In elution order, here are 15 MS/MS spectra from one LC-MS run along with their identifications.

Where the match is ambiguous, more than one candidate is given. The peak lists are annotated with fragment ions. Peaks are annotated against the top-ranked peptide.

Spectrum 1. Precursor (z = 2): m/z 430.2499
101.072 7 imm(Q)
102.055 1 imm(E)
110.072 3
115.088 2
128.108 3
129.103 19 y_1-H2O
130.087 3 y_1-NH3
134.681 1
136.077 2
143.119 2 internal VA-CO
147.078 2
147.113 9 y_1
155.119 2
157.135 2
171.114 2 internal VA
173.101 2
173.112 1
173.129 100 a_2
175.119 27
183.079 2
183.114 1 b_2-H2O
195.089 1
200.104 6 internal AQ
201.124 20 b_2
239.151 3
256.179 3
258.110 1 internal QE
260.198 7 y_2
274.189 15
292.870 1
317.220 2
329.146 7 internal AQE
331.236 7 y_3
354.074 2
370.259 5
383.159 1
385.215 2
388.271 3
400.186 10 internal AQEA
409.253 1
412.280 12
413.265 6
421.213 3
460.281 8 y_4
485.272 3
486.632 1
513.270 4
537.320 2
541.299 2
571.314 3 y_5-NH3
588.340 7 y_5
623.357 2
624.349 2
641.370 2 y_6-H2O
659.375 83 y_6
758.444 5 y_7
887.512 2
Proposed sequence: TVAQEALK - 0.99
Cleavages seen: 7 of 7
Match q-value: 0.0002

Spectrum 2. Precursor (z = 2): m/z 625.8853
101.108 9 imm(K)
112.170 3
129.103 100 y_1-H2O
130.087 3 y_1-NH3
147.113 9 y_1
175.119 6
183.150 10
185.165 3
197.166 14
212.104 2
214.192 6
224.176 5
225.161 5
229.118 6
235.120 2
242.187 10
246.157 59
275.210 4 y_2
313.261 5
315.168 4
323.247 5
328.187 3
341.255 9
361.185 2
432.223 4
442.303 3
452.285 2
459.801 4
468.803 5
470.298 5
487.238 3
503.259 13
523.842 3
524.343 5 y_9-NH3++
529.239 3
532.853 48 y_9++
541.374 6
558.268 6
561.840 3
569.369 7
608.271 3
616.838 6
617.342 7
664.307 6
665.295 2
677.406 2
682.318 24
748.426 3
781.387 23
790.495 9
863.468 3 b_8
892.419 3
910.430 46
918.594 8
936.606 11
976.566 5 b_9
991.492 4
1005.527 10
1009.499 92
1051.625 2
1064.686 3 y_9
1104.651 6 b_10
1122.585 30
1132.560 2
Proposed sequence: ADPNLRPVLKK - 0.90
Cleavages seen: 4 of 10
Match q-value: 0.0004
Protein match: Small ribosomal subunit protein uS9 (rpsI, A0A1M6GB14)
Protein positions: 90-100
Likely interfering peptide: KIVEVYASDAR (2+, m/z 625.84): y_1 175.119, b_2 242.187, y_2 246.157, b_3 341.255, y_3 361.185, b_4 470.298, b_5 569.369, y_6 682.318, y_7 781.387, y_8 910.430, b_9 1005.527, y_9 1009.499, y_10 1122.585

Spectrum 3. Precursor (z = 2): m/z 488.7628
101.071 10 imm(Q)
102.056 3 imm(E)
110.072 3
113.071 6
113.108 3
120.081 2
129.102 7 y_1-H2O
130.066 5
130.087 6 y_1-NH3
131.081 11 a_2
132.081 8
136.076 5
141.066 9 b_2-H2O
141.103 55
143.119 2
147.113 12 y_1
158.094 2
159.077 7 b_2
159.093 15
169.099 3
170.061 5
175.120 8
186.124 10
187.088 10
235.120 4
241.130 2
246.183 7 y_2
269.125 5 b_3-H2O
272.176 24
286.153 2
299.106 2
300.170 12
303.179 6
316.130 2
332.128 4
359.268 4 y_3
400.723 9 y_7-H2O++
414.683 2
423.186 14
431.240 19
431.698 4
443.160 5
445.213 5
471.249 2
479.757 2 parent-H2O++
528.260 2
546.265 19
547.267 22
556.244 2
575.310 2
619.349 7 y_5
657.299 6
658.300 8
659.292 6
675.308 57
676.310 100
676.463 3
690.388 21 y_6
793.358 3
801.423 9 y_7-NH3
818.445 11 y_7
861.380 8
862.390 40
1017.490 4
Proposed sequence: GTQAEMLVK - 0.99
Cleavages seen: 6 of 8
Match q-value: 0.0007

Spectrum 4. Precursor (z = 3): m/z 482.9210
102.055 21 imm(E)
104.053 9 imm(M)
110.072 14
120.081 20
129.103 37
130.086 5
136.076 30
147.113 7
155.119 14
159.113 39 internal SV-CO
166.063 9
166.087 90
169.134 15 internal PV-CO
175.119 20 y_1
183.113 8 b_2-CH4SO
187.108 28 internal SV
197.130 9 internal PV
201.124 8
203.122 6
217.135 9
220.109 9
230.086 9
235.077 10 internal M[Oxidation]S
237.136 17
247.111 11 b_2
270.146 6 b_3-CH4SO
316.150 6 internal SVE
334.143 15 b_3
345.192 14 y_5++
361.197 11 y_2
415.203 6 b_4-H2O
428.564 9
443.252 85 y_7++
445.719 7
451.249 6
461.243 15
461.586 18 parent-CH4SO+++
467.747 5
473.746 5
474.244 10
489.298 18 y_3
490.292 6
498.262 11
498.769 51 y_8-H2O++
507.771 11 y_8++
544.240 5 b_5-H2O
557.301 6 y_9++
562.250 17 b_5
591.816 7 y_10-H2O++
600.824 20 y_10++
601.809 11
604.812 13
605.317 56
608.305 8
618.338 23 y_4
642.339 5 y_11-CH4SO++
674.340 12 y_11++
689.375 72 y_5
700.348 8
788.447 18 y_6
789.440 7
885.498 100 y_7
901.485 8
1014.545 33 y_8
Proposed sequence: VM[Oxidation]SVEPVAEKWR - 0.99
Cleavages seen: 11 of 11
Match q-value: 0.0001
Protein match: Transketolase (SAMN02745219_00565, A0A1M6C1U9)
Protein positions: 190-201

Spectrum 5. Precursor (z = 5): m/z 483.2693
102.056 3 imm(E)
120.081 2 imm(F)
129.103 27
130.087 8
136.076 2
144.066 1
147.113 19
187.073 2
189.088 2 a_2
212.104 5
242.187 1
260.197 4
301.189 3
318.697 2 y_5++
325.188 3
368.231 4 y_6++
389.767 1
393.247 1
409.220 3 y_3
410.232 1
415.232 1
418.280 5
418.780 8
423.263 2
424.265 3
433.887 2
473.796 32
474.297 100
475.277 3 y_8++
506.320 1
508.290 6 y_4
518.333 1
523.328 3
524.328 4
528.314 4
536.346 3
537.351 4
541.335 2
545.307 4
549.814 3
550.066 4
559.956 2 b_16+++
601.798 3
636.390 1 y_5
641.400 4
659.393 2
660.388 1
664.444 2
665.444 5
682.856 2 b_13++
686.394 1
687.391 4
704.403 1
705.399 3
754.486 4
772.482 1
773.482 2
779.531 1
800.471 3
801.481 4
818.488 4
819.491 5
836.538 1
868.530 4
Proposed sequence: DTSLRVPHGESGKVVDVKVFSR - 0.90
Cleavages seen: 6 of 21
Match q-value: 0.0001
Protein match: DNA-directed RNA polymerase subunit beta (rpoB, A0A1M6LZP6)
Protein positions: 802-823

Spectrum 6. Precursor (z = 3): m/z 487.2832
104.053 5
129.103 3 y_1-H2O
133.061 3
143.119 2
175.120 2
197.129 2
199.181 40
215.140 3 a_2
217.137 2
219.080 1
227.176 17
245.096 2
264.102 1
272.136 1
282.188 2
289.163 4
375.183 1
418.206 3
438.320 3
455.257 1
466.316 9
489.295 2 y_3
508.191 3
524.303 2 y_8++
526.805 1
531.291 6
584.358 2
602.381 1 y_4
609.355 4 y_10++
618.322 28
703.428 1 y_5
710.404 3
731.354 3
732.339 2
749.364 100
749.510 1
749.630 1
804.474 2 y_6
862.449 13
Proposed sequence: ELGIDKTTLWRK - 0.90
Cleavages seen: 6 of 11
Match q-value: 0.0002
Protein match: PAS domain S-box-containing protein (SAMN02745219_02670, A0A1M6JQM9)
Protein positions: 423-434

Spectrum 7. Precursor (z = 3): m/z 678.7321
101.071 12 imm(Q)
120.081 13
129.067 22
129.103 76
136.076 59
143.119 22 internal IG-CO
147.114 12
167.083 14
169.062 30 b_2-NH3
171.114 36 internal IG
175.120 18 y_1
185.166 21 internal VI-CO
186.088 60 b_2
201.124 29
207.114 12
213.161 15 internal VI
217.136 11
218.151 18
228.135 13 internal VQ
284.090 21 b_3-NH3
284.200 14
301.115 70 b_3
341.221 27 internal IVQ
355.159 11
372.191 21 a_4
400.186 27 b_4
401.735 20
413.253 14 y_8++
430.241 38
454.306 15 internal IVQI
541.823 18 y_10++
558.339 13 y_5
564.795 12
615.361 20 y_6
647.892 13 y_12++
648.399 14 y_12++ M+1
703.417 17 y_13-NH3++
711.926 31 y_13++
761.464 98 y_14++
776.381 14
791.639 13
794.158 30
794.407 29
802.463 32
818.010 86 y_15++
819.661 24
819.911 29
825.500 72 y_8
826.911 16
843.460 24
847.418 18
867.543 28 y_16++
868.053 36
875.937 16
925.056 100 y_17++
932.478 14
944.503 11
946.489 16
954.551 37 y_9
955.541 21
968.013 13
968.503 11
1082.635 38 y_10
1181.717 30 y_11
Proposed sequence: GQDVIVQIVKEPIGTKGPR - 0.99
Cleavages seen: 13 of 18
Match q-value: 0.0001

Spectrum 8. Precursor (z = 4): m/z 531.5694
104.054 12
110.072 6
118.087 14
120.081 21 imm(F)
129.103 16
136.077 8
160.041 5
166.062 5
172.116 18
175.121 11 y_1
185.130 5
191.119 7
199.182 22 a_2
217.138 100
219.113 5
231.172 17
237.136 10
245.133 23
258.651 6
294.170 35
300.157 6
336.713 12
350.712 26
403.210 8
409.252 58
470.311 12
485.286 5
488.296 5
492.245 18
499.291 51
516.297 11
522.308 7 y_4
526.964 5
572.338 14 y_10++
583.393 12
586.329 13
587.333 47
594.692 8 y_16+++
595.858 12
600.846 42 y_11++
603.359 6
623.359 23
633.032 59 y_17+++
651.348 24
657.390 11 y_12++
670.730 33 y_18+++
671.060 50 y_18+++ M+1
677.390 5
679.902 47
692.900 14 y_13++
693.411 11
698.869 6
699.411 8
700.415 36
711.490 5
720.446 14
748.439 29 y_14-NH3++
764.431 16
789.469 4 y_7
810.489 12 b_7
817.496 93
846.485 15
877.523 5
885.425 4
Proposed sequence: LIDRIQALGPTRPLGSFLR - 0.99
Cleavages seen: 10 of 18
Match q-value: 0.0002
Protein match: Indole-3-glycerol phosphate synthase (trpC, A0A1M6HGS7)
Protein positions: 26-44

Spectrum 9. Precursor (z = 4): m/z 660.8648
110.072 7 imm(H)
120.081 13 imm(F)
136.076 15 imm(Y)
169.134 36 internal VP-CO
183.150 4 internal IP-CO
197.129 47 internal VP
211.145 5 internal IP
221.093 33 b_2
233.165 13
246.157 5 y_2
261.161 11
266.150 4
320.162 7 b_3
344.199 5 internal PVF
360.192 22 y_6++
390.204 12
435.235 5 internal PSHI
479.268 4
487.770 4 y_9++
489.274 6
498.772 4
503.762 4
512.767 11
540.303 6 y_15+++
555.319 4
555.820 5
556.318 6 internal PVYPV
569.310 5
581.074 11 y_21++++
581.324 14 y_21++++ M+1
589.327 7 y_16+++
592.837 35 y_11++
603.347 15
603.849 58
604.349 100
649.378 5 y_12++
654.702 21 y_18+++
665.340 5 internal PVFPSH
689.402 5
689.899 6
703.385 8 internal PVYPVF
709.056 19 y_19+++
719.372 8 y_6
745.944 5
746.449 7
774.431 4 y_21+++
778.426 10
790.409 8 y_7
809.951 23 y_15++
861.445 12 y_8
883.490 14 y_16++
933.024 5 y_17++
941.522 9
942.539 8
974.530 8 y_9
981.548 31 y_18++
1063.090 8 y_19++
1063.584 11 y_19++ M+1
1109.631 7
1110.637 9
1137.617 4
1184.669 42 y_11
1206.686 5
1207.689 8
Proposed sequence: YGVPVYPVFPSHIPLLAASEKEAR - 0.99
Cleavages seen: 14 of 23
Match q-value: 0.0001
Protein match: CRISPR-associated protein TM1802 (Cas_TM1802) (SAMN02745219_03415, A0A1M6MEN3)
Protein positions: 105-128

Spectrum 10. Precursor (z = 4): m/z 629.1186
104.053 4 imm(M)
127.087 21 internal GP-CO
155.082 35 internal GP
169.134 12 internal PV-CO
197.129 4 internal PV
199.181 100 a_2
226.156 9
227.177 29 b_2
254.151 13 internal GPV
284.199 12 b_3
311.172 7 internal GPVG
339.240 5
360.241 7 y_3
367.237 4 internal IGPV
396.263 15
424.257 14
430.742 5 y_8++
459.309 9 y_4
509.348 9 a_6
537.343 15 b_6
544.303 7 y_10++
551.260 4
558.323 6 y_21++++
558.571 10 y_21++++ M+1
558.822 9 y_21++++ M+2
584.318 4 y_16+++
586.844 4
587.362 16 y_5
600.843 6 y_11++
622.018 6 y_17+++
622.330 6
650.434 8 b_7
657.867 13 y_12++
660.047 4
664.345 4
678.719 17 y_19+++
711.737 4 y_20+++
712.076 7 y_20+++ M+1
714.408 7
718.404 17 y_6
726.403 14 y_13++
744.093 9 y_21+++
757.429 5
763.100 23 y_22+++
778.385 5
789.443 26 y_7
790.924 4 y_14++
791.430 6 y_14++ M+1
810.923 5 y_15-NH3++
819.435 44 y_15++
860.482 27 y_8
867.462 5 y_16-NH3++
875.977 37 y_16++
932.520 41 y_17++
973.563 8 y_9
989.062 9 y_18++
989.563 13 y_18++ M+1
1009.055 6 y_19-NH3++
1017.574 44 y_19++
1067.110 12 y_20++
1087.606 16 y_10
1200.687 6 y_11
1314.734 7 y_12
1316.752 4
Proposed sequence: IIGPVGLLIGEHNINIAAMQVGRK - 0.99
Cleavages seen: 20 of 23
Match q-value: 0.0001
Protein match: D-3-phosphoglycerate dehydrogenase (SAMN02745219_03140, A0A1M6LFM6)
Protein positions: 466-489

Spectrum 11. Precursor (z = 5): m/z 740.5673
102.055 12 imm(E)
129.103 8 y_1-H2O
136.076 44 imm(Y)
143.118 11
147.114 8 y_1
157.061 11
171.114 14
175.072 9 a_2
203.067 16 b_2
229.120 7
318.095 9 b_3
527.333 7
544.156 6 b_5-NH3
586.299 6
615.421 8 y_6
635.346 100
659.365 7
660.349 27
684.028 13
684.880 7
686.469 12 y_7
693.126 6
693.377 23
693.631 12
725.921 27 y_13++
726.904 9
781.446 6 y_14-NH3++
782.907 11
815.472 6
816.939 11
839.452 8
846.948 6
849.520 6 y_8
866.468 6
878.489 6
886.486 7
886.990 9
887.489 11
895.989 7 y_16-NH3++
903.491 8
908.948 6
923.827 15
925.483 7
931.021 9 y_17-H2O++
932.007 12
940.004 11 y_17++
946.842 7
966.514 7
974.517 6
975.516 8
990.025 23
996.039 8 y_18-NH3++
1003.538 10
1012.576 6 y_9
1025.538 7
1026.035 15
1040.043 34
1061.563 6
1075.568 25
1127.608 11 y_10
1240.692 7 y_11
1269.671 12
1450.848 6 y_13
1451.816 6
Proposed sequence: SDDNEEAVANRLDVYEAQTQPLIDYYAGKGLLK - 0.90
Cleavages seen: 11 of 32
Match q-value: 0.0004
Protein match: Adenylate kinase (adk, A0A1M6DJV5)
Protein positions: 161-193

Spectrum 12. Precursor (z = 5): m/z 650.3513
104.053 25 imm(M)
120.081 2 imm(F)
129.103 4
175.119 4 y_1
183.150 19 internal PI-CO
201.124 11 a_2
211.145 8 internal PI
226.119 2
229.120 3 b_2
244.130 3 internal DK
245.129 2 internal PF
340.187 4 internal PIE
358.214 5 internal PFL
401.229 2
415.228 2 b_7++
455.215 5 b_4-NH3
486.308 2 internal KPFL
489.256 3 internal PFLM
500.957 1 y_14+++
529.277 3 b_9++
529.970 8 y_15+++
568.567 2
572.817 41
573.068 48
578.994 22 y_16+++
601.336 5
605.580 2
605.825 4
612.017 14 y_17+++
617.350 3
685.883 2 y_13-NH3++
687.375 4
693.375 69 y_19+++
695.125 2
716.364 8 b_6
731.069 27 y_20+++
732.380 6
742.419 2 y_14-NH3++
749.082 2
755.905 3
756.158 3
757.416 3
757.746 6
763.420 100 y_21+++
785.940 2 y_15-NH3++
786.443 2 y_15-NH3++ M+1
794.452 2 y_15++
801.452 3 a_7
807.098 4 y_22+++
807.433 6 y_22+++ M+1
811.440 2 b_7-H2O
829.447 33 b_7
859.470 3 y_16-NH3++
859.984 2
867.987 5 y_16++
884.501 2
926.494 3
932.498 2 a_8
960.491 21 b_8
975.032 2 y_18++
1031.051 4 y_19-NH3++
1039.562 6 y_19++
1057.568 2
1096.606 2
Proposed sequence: DIDKPFLMPIEDVFSITGRGTVVTGRVER - 0.90
Cleavages seen: 12 of 28
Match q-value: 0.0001
Protein match: Elongation factor Tu (tuf, A0A1M6M036)
Protein positions: 211-239

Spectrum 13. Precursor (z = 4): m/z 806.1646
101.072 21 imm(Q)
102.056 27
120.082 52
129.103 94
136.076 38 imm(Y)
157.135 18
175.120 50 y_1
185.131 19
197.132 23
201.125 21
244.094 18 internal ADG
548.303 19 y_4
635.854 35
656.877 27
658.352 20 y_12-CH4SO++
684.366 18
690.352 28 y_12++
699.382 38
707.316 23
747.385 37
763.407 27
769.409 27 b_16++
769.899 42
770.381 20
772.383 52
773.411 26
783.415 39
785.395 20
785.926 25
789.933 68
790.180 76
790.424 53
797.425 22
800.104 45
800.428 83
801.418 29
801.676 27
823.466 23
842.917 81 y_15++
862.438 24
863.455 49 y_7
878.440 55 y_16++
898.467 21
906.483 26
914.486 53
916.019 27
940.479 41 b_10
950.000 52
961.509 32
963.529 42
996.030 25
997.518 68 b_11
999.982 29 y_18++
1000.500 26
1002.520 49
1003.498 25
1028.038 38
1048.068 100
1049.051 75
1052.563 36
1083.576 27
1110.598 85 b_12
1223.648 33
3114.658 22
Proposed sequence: AADGGLRDALGILDQAAAYGNM[Oxidation]VVTVDHVHR - 0.90
Cleavages seen: 10 of 30
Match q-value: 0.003
Protein match: DNA-directed DNA polymerase (SAMN02745219_02095, A0A1M6HTT2)
Protein positions: 209-239

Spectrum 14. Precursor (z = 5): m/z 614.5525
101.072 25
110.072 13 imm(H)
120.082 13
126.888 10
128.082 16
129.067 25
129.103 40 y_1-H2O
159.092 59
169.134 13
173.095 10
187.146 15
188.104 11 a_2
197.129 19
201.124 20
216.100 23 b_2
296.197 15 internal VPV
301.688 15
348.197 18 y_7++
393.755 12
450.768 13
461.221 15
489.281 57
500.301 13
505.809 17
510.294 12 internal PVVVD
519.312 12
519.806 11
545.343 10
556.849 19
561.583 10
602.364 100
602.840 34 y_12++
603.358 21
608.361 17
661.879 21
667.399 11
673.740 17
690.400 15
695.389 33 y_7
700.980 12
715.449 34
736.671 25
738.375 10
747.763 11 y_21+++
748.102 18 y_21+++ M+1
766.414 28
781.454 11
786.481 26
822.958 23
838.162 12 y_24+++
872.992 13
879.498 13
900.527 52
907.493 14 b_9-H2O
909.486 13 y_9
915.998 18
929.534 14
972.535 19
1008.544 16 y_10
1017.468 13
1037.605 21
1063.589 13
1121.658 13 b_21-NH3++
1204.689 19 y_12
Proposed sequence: NTLDLTAVPVVKYLSHLPVVVDPSHGIGK - 0.90
Cleavages seen: 7 of 28
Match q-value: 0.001
Protein match: 3-deoxy-D-arabinoheptulosonate-7-phosphate synthase (SAMN02745219_02016, A0A1M6HH23)
Protein positions: 248-276

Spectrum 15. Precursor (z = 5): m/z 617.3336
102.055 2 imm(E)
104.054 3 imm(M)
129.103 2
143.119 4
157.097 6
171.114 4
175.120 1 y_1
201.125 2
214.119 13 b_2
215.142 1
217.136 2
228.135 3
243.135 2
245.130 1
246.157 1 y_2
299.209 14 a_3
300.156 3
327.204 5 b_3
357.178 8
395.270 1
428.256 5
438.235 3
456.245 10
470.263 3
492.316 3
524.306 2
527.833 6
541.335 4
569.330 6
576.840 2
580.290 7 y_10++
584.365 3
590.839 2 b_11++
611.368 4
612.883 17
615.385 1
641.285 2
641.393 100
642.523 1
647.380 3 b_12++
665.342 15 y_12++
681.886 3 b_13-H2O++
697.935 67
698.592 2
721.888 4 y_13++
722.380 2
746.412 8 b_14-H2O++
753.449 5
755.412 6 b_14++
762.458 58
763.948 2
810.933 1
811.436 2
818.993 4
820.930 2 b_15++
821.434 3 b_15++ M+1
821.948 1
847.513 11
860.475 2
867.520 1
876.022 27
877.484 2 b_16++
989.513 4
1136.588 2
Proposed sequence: VNIVVHGHNPLLSEMIVAAARELEDEAR - 0.90
Cleavages seen: 10 of 27
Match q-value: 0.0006
Protein match: Carbon monoxide dehydrogenase (SAMN02745219_00981, A0A1M6DNC7)
Protein positions: 277-304

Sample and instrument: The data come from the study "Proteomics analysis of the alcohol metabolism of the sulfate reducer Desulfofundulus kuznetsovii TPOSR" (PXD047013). The sample was prepared from Desulfofundulus sp. TPOSR. Experimental condition: strain: TPOSR (DSM 110707); genome: GCF_011393055.1; material: cells; treatment: lactate (20 mM) as electron donor; time: mid-exponential phase. The digest was prepared with trypsin. For these measurements the instrument was Orbitrap Exploris 480 and fragmentation was done by HCD.